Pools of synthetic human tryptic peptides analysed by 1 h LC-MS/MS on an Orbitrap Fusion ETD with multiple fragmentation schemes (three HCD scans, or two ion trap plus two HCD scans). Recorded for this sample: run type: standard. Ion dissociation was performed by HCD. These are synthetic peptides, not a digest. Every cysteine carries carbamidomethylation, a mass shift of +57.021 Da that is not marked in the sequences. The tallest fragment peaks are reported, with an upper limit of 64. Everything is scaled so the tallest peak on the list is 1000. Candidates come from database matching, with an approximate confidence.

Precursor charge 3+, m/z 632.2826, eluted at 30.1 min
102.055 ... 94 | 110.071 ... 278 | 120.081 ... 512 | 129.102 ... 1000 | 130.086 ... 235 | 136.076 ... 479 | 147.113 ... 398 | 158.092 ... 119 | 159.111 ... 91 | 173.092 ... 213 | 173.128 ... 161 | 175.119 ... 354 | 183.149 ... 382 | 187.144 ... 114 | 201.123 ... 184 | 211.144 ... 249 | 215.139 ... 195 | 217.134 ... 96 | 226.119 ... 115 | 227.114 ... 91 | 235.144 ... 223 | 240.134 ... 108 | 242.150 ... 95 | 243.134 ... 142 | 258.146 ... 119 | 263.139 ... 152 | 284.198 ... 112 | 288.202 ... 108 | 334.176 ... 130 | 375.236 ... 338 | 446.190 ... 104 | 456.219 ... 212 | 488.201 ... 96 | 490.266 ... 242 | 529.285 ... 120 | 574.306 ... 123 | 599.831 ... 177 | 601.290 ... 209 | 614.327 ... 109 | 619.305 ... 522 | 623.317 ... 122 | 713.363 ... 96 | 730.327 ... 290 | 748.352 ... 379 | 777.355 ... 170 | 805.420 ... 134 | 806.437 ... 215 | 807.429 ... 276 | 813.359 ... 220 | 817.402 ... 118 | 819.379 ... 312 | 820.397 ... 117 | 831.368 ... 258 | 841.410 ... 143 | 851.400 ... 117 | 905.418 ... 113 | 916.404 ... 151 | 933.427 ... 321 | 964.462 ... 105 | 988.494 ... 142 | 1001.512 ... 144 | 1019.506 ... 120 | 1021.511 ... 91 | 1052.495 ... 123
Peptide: KEDDLETMNAEEDSLR - 99%
Molecular formula: C75H123N21O34S
Error: -0.1 ppm
Intensity explained: 32%
Stretches of unproven order: K1-E2
Explained peaks: 102.055: Imm-E, 158.092: y1-NH3, 175.119: y1, 240.134: b2-H2O, 258.146: b2, 288.202: y2, 375.236: y3, 488.201: b4, 490.266: y4, 601.290: b5, 619.305: y5, 730.327: b6, 748.352: y6, 813.359: b7-H2O, 819.379: y7, 831.368: b7, 916.404: y8-NH3, 933.427: y8